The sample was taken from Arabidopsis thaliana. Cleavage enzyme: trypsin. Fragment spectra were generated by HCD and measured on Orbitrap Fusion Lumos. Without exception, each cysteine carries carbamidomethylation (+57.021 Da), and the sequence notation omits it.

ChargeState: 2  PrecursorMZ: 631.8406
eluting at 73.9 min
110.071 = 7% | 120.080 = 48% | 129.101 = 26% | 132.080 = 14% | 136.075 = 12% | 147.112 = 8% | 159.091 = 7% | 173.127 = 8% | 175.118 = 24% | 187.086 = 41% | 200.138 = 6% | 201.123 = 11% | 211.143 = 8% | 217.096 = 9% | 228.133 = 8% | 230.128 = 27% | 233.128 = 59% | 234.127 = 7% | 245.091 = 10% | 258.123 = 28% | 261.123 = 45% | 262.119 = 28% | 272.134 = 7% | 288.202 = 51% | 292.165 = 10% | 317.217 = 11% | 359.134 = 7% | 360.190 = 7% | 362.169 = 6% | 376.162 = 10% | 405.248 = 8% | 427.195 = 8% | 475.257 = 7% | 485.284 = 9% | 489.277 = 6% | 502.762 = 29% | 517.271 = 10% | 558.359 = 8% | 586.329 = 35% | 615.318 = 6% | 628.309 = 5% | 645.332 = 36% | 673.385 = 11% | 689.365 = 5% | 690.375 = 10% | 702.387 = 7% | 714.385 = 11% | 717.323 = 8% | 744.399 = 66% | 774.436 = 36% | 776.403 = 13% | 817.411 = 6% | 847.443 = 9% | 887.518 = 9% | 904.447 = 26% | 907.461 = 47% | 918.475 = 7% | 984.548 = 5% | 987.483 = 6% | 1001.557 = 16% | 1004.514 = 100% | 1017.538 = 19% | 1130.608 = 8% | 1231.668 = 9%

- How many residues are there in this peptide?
  Number of residues: 11.

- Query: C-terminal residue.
  Lysine (K)

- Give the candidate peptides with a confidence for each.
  {"FNNLTDLQGLK": "confident"}

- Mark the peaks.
  147.112 y1 +K, 317.217 y3 +GL, 558.359 y5 +LQ, 673.385 y6 +D, 774.436 y7 +T, 887.518 y8 +L, 1001.557 y9 +N, 262.119 b2 +FN, 376.162 b3 +N, 129.101 y1-H2O, 245.091 b2-NH3, 359.134 b3-NH3, 120.080 immonium F
Another precursor seems to contribute: AWPYVQNDLR [z=2] - 175.118 y1, 258.123 b2, 288.202 y2, 517.271 y4, 645.332 y5, 744.399 y6, 907.461 y7, 1004.514 y8